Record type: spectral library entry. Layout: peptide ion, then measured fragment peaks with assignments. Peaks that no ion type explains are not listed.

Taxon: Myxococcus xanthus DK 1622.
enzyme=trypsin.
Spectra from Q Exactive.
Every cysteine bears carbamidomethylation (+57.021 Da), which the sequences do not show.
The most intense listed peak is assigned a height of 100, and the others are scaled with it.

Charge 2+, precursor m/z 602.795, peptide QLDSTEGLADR
84.05(12.2) [imm(E-18)]
86.10(57.4) [imm(L/I)]
101.07(23.3) [a1]
158.09(18.2) [y1-17]
175.12(100.0) [y1]
201.12(16.3) [int. LD-28]
214.15(23.2) [a2]
225.12(17.5) [b2-17]
229.12(17.7) [int. LD]
242.15(14.1) [b2]
531.29(29.6) [y5]
593.79(29.5) [precursor-18(2+)]
660.33(45.6) [y6]
761.38(16.3) [y7]
848.42(24.1) [y8]
963.44(29.4) [y9]
P(correct): 0.99